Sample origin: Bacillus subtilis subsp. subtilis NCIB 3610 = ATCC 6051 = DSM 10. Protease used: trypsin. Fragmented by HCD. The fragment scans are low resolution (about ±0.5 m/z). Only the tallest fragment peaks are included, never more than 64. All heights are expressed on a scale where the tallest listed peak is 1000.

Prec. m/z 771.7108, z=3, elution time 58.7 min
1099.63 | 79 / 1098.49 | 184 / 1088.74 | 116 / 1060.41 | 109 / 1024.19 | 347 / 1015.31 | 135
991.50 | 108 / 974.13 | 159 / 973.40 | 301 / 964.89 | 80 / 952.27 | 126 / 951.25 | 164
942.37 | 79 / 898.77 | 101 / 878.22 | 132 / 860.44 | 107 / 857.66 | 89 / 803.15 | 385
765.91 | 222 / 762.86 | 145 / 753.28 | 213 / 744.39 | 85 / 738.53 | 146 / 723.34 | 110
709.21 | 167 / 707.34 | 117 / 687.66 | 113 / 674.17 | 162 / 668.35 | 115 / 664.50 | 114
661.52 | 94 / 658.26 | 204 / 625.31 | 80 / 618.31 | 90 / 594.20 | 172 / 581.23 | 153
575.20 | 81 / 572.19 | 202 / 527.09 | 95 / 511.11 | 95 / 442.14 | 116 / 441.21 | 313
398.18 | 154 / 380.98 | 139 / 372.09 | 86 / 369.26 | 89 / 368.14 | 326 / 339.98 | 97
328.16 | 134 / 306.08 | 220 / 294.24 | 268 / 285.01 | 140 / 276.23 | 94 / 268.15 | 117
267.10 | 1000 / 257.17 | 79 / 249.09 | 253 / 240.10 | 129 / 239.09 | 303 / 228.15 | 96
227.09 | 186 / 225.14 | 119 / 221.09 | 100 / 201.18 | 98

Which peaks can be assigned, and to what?
y3++ (221.09) | a2 (239.09) | b2-H2O (249.09) | b2 (267.10) | y2 (294.24) | b3 (368.14) | b3 isotope (369.26) | y3 (441.21) | y3 isotope (442.14) | y4 (572.19) | b5 (594.20) | y9++ (618.31) | b6 (707.34) | y5 (709.21) | b13++ (738.53) | precursor-H2O+++ (765.91) | b14++ (803.15) | y14++ or b8-H2O (860.44) | y16++ (973.40) | b9 (991.50) | y17++ (1024.19) | y18++ (1088.74) | y8 (1098.49) | y8 isotope (1099.63)

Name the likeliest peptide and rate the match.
{"HETPEINGISHFLEHMFFK": "99%"}